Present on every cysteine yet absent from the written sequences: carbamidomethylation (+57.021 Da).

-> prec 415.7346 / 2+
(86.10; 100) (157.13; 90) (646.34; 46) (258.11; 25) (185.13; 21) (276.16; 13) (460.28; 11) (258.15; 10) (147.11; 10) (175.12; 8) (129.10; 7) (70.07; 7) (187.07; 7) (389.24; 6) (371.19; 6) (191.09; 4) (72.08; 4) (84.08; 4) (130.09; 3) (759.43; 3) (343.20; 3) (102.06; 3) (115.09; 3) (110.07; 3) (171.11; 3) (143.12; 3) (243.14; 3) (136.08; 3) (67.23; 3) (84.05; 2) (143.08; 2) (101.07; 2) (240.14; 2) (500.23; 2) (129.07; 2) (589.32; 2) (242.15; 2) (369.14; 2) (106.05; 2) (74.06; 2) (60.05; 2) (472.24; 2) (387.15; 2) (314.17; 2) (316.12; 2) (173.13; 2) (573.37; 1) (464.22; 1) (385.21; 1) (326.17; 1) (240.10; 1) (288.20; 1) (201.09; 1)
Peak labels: 147.11 -> y1 +K; 276.16 -> y2 +E; 389.24 -> y3 +L; 460.28 -> y4 +A; 589.32 -> y5 +E; 646.34 -> y6 +G; 759.43 -> y7 +L; 185.13 -> b2 +AL; 242.15 -> b3 +G; 371.19 -> b4 +E; 129.10 -> y1-H2O; 130.09 -> y1-NH3; 258.15 -> y2-H2O; 157.13 -> a2; 343.20 -> a4; 143.12 -> int LG-CO; 171.11 -> int LG; 187.07 -> int GE; 201.09 -> int EA; 240.10 -> int GEA-H2O; 243.14 -> int LE; 258.11 -> int GEA; 314.17 -> int EAL; 84.05 -> immonium E-H2O; 84.08 -> immonium K-NH3; 86.10 -> immonium L/I; 102.06 -> immonium E
Top candidate: ALGEALEK
Match probability: 99%
Modifications: none | Calculated monoisotopic mass: 829.4545 Da | Precursor error: +0.1 ppm | Intensity explained: 86% | Cleavages seen: 7 of 7 | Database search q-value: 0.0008 | Protein match: DUF3117 domain-containing protein (SRIMR7_13805, A0ABY3Z0X9) | Order taken from the database: none

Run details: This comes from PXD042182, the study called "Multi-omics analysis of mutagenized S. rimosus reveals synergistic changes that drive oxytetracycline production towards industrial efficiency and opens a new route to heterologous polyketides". The material is from Streptomyces rimosus subsp. rimosus. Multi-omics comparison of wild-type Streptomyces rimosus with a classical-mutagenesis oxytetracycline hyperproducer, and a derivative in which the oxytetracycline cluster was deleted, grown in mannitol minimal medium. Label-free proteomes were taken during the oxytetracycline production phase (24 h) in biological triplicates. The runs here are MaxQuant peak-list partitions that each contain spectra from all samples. Proteins were subjected to digestion with trypsin. Note that the instrument was Q Exactive HF. The peak lists were processed by MaxQuant, which moves fragments of known charge to their 1+ m/z.